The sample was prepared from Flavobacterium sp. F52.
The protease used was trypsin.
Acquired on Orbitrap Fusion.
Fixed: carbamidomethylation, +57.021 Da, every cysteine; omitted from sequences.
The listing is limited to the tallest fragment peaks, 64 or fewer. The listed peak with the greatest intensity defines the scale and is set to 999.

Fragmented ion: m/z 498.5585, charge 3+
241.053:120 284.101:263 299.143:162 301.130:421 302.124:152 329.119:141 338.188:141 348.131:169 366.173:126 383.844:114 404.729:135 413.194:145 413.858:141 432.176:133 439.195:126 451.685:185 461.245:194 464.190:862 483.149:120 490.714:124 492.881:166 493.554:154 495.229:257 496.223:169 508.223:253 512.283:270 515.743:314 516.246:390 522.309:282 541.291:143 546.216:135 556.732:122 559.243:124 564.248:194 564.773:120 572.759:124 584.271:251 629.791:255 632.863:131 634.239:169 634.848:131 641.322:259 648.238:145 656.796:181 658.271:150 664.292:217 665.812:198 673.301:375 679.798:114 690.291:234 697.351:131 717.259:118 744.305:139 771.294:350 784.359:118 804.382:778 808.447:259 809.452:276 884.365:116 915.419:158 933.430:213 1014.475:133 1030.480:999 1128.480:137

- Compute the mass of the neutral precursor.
  The m/z less the proton mass (1.00728), all multiplied by 3, is 1492.654 Da.

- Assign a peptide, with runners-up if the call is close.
  #1 YYHPEYEDHLK [0.99]

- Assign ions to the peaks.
  a_2	299.143
int DHL	366.173
b_3	464.190
precursor-NH3+++	492.881
y_4	512.283
y_8++	515.743
y_8++ M+1	516.246
y_9++	584.271
y_5	641.322
y_10-H2O++	656.796
y_10++	665.812
b_5	690.291
int PEYEDH	771.294
y_6	804.382
y_7-H2O	915.419
y_7	933.430
y_8	1030.480